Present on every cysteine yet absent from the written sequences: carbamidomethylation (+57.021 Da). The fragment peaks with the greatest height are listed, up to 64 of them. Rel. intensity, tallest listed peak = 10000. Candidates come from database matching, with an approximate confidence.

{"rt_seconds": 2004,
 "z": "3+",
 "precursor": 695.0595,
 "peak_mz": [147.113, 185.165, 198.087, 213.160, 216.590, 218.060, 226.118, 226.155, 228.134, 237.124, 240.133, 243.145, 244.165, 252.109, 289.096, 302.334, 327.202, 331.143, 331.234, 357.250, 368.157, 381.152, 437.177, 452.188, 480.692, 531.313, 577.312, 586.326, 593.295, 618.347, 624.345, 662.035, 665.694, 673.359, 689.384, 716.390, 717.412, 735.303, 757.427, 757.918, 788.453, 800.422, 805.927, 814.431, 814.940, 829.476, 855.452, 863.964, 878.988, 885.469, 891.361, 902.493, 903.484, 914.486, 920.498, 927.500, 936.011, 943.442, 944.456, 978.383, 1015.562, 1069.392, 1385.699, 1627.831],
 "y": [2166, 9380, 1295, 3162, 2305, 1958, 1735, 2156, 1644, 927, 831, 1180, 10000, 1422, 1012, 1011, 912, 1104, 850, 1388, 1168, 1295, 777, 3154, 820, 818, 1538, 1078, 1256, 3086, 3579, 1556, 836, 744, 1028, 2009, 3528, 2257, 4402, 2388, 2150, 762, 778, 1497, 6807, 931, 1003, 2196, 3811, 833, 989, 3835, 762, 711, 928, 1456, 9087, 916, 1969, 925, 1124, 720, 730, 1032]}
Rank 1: VINKDGRPFVQLSGTNLPK
Confidence in the match: 99%
Alternative assignments: none close
Mods: none; Monoisotopic mass: 2082.1586 Da; Error: -0.9 ppm; Matched intensity: 55%; Precursor neutral mass: 2082.157 Da
What each peak is: 244.165 is y2, 185.165 is a2, 936.011 is y17(2+), 814.940 is y15(2+), 757.427 is y14(2+), 878.988 is y16(2+), 624.345 is y17(3+), 213.160 is b2, 863.964 is b16(2+), 147.113 is y1, 226.155 is y2-18, 716.390 is y7, 228.134 is int IN, 662.035 is y18(3+), 927.500 is y17-17(2+), 357.250 is y3, 243.145 is int NK, 586.326 is y16(3+), 689.384 is prec-17(3+), 855.452 is b16-17(2+), 829.476 is y8, 920.498 is b17(2+), 327.202 is b3
Another precursor seems to contribute: NHEAPGESSCLNAVSAELAK (3+), giving 252.109 is b2, 331.234 is y3, 381.152 is b3, 452.188 is b4, 531.313 is y5, 618.347 is y6, 717.412 is y7, 735.303 is b7, 788.453 is y8, 902.493 is y9, 1069.392 is b10

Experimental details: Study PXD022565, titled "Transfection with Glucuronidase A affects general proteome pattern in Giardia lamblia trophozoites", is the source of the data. The material is from Giardia duodenalis assemblage B. Sample details: strain: WBC6; material: trophozoites; genotype: wild type (untransfected); medium: modified TYI-S-33. The sample was digested using trypsin. The fragmentation method was HCD, and the measurements were made on Q Exactive HF.